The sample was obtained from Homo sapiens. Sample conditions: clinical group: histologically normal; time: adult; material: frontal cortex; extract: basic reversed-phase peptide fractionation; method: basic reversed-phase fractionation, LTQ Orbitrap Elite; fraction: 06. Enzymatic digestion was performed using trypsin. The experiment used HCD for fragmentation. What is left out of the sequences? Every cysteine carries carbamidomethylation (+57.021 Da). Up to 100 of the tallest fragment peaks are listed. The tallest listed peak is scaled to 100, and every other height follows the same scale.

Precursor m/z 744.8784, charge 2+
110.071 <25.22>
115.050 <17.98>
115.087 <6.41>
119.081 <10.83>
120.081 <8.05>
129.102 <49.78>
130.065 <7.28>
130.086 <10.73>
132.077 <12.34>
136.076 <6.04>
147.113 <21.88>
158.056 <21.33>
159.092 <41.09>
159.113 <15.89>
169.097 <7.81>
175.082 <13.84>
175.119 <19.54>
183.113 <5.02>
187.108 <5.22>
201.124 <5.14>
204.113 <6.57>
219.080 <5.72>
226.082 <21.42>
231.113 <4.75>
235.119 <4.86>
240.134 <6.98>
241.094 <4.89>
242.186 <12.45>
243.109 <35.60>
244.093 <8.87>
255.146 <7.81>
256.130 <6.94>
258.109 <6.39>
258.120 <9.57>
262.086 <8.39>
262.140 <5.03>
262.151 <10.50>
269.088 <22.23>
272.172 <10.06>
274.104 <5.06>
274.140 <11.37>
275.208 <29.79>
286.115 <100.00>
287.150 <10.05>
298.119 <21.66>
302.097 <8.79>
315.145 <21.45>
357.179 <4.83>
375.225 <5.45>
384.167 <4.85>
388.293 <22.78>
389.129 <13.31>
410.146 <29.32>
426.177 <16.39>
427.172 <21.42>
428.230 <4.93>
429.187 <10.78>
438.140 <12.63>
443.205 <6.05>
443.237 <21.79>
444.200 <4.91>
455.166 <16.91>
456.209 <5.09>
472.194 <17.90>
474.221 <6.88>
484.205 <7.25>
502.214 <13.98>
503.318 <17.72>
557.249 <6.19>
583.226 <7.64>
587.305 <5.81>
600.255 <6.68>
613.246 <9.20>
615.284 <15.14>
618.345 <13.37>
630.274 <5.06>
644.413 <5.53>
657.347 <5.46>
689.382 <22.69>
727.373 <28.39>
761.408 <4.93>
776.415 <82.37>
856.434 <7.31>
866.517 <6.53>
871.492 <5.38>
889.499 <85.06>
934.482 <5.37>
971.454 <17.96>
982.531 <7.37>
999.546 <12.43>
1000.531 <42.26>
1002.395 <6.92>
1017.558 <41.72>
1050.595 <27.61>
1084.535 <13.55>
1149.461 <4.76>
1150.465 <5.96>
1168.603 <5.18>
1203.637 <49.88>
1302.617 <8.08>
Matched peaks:
147.113: y1 +K
275.208: y2 +K
388.293: y3 +L
503.318: y4 +D
618.345: y5 +D
689.382: y6 +A
776.415: y7 +S
889.499: y8 +L
1017.558: y9 +Q
1203.637: y10 +W
158.056: b1 +(+43.01)-N
286.115: b2 +Q
472.194: b3 +W
600.255: b4 +Q
129.102: y1-H2O
130.086: y1-NH3
871.492: y8-H2O
999.546: y9-H2O
1000.531: y9-NH3
657.347: y11-H2O^2+
269.088: b2-NH3
455.166: b3-NH3
583.226: b4-NH3
258.120: a2
444.200: a3
183.113: internal LS-H2O
201.124: internal LS
242.186: internal LK
274.104: internal SAD
287.150: internal QW-CO
302.097: internal ADD
315.145: internal QW
389.129: internal SADD
428.230: internal WQL
443.205: internal QWQ
159.092: W immonium
Peptide call: (+43.01)-NQWQLSADDLKK - 0.99
Modified residues: carbamylation on the N-terminus
Monoisotopic mass: 1487.7369 Da
Error: +3.6 ppm
Measured neutral mass: 1487.742 Da
Residues the ladder does not order: none